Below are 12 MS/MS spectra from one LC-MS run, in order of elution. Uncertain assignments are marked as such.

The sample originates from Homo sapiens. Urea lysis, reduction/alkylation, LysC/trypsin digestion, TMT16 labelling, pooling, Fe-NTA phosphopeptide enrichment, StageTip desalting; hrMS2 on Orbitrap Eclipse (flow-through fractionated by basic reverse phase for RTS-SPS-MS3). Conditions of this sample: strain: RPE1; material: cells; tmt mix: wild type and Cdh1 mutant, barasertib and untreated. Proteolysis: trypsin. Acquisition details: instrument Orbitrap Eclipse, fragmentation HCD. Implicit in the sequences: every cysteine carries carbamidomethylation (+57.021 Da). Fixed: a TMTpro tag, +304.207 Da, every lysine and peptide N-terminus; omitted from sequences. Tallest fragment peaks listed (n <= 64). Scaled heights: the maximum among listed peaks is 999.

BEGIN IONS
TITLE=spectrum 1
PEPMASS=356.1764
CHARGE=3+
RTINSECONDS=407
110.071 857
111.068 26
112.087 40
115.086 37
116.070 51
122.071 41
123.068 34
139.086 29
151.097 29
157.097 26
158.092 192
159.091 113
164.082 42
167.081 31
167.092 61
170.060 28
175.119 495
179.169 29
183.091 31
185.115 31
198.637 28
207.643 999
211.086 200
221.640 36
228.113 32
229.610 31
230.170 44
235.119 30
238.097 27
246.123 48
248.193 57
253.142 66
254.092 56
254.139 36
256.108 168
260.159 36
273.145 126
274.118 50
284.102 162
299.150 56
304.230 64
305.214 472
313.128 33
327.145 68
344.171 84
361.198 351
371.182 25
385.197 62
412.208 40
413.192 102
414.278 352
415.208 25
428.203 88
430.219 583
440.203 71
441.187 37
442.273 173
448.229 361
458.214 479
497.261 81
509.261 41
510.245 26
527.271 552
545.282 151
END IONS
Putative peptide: no peptide assigned
Measured neutral mass: 1065.507 Da

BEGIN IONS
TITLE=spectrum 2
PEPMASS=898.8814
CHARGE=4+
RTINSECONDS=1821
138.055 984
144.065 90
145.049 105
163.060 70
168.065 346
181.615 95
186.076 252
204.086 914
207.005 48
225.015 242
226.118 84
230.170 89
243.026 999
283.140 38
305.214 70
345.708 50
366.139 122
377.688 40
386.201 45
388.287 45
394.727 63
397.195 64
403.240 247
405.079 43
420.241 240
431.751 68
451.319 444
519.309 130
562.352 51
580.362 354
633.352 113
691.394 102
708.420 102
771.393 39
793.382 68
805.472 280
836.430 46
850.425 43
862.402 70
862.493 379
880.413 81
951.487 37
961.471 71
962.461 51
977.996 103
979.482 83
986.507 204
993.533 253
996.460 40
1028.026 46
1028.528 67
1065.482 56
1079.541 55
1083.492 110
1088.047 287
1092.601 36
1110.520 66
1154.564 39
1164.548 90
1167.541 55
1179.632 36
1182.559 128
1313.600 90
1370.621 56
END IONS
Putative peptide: no peptide assigned
Measured neutral mass: 3591.496 Da

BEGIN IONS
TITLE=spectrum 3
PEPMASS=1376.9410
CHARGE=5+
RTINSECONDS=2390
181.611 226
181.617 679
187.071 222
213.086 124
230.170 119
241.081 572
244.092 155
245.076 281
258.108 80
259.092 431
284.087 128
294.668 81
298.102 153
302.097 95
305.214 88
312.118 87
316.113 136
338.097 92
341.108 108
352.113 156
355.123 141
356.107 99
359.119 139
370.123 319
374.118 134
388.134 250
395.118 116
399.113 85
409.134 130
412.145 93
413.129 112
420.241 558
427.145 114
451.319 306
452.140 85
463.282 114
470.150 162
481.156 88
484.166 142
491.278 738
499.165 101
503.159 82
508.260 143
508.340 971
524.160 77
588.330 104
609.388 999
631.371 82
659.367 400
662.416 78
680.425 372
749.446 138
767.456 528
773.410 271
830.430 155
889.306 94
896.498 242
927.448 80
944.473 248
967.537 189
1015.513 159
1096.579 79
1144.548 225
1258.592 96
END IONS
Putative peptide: no reliable match
Measured neutral mass: 6879.669 Da

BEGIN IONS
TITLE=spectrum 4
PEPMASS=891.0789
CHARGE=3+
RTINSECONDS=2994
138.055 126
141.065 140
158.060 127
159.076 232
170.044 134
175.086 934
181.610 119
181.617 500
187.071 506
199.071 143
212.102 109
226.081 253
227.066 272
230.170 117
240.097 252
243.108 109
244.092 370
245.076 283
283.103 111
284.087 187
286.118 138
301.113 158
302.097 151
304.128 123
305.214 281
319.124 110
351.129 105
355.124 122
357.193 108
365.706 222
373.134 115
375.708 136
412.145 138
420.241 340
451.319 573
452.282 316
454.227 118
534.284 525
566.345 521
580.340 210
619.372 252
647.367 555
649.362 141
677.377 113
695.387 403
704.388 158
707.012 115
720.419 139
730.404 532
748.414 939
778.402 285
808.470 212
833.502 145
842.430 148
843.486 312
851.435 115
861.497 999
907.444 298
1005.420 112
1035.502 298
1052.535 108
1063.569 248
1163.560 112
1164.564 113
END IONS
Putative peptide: unknown
Measured neutral mass: 2670.215 Da

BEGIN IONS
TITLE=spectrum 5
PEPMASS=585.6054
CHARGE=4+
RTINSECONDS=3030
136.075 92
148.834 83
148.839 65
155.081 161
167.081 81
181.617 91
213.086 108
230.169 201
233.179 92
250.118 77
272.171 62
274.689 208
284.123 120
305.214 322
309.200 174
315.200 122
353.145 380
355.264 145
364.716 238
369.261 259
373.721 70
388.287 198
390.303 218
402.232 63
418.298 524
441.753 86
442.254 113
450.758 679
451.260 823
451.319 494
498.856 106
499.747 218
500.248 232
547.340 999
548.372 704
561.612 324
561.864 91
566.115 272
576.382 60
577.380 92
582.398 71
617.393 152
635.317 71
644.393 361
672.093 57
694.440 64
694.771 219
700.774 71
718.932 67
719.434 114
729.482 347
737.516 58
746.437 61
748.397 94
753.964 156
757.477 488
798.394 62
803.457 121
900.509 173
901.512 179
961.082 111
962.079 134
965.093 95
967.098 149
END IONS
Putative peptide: no reliable match
Measured neutral mass: 2338.392 Da

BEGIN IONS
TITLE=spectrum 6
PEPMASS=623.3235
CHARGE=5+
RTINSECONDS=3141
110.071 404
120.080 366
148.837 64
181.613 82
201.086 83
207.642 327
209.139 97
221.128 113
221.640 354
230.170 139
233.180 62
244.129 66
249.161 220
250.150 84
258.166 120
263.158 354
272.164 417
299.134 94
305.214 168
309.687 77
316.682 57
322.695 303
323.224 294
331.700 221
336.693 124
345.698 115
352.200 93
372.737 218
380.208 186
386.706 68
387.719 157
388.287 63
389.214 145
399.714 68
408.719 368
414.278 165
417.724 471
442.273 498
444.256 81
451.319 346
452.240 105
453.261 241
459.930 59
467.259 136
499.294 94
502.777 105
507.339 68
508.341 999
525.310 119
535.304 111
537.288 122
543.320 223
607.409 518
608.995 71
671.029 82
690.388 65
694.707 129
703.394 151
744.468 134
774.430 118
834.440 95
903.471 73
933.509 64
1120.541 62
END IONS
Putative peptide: unassigned
Measured neutral mass: 3111.581 Da

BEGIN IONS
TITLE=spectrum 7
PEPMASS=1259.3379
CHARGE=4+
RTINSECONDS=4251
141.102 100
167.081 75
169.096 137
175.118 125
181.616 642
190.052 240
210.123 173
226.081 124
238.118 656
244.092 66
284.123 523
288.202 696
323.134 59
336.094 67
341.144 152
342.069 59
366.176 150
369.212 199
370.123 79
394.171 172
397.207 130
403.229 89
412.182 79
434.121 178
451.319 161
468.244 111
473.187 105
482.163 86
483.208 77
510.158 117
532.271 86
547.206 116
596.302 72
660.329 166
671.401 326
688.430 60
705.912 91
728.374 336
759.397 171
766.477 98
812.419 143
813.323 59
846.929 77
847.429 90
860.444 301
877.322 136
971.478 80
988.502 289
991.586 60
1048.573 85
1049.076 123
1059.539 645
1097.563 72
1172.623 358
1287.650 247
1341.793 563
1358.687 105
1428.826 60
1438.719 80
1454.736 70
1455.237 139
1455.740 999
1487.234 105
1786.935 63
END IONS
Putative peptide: not identified
Measured neutral mass: 5033.322 Da

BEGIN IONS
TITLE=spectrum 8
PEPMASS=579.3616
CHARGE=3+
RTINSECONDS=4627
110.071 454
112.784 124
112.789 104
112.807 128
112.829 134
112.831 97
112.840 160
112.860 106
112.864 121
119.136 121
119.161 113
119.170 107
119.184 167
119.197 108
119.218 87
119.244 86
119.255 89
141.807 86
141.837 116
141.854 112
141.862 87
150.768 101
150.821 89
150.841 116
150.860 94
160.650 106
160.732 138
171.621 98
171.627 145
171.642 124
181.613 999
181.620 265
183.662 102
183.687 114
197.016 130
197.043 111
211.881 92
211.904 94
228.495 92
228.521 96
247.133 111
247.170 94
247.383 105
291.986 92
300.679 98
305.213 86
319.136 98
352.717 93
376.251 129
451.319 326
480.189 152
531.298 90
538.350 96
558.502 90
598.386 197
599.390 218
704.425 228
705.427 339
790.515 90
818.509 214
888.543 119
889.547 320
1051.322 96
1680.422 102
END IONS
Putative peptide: ALTGGIAHLFK [fairly high]
Calculated mass: 1735.0642 Da
Mass error: -0.7 ppm
Intensity explained: 16%
Organism: Homo sapiens
Measured neutral mass: 1735.063 Da
Fragment assignments:
mz,ion
110.071,imm. H
451.319,y1+
704.425,b5+
598.386,y2+
376.251,b1+
888.543,b7+
305.213,cleaved tag

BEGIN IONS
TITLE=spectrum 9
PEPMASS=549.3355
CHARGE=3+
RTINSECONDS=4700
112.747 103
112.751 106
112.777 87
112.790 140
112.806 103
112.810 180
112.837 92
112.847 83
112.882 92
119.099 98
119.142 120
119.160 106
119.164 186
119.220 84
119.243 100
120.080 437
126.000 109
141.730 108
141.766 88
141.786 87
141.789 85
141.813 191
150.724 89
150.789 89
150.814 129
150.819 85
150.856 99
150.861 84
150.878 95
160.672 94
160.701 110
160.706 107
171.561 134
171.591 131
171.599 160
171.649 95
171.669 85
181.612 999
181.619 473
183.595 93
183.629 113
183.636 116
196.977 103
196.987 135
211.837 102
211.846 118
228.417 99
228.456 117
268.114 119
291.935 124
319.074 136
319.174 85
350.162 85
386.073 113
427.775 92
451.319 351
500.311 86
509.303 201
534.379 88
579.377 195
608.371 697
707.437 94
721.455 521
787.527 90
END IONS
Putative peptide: FGVIFAGAQK [fairly high]
Calculated mass: 1644.9849 Da
Mass error: -0.1 ppm
Intensity explained: 25%
Organism: Homo sapiens
Measured neutral mass: 1644.985 Da
Fragment assignments:
mz,ion
608.371,b3+
721.455,b4+
120.080,imm. F
451.319,y1+
509.303,b2+
579.377,y2+
707.437,y4+

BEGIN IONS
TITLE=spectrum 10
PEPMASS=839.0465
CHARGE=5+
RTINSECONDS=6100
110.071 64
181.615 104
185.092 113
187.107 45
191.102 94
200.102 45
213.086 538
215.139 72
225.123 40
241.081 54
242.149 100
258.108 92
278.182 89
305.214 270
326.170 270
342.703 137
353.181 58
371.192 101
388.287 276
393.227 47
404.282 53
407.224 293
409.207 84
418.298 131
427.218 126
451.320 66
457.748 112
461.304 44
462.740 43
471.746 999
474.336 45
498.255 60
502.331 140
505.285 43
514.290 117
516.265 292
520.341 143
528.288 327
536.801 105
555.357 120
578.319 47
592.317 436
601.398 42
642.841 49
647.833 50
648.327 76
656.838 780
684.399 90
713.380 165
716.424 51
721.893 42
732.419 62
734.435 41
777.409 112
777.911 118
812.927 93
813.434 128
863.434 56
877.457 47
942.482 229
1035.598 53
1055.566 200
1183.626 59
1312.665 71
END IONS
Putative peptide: no confident match
Measured neutral mass: 4190.196 Da

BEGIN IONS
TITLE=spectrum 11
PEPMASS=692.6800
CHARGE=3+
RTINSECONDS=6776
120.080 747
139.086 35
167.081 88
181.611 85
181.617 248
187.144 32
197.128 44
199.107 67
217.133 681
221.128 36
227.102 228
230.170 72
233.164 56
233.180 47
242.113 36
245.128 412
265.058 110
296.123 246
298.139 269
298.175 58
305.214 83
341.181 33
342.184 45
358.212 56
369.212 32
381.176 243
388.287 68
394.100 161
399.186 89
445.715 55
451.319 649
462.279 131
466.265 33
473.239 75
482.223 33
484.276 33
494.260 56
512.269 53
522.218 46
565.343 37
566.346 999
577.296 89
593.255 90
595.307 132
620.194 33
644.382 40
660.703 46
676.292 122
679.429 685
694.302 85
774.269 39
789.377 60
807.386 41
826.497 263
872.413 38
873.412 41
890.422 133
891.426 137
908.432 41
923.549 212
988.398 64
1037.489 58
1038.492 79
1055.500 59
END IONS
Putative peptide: no peptide assigned
Measured neutral mass: 2075.018 Da

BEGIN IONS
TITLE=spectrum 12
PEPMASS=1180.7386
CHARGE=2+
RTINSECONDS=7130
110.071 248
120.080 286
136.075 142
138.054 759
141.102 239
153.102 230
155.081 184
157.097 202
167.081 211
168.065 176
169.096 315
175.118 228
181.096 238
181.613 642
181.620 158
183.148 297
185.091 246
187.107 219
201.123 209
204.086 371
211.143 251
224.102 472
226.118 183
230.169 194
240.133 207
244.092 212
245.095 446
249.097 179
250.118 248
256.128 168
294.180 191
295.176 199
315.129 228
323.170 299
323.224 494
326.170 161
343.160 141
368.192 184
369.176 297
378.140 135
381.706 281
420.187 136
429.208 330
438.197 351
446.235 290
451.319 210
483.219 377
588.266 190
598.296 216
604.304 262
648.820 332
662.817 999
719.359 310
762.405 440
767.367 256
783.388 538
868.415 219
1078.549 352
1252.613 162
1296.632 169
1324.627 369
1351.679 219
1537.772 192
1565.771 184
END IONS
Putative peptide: unidentified
Measured neutral mass: 2359.463 Da